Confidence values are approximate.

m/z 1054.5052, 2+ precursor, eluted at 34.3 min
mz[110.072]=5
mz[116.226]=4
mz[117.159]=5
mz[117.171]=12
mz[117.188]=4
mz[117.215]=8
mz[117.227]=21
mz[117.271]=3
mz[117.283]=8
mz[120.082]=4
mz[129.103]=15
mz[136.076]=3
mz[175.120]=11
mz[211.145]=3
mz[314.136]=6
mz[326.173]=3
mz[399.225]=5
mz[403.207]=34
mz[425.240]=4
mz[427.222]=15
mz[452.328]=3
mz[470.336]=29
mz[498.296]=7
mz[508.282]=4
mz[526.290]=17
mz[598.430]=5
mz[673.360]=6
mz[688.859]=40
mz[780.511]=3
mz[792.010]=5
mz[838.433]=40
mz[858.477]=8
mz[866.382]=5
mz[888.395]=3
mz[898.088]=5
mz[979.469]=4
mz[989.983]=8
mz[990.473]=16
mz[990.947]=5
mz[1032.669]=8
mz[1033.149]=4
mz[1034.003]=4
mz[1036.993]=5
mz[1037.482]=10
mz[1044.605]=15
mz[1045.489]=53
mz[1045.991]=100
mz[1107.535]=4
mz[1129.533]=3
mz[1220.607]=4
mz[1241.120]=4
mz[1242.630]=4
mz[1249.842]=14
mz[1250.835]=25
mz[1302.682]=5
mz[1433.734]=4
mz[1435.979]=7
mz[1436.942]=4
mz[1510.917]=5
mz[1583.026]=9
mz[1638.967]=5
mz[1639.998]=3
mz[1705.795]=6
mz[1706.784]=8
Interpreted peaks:
* 175.120 = y1
* 403.207 = y3
* 866.382 = y7
* 979.469 = y8
* 1107.535 = y9
* 1220.607 = y10
* 688.859 = y11²⁺
* 838.433 = y14²⁺
* 989.983 = y17²⁺
* 888.395 = b8
* 1129.533 = b10
* 1242.630 = b11
* 1705.795 = b15
* 1045.489 = parent-H2O²⁺
* 1045.991 = parent-NH3²⁺
* 120.082 = immonium F
Best match: EGMDALDRLQIFNSDNNR
Confidence: 99%
Modifications: none
Bond coverage: 9 of 17
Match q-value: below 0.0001
Protein: Beta sliding clamp (dnaN, Q72G58)
Organism: Nitratidesulfovibrio vulgaris
Neutral mass: 2106.996 Da
Probable second peptide in the scan: TPDLVFGKPNTILLKPLLK (2+, m/z 1054.16): b3 314.136, b4 427.222, y4 470.336, b5 526.290, y5 598.430, b6 673.360, b8 858.477

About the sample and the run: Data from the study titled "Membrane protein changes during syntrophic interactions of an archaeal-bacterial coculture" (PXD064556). Organisms in this study: Nitratidesulfovibrio vulgaris str. Hildenborough and Methanococcus maripaludis S2. Sample details: material: whole cells; medium: CCMA medium, anaerobic, 37 °C; time: stationary phase. Peptides were generated by digestion with trypsin. Instrument and fragmentation method: Orbitrap Exploris 480, HCD.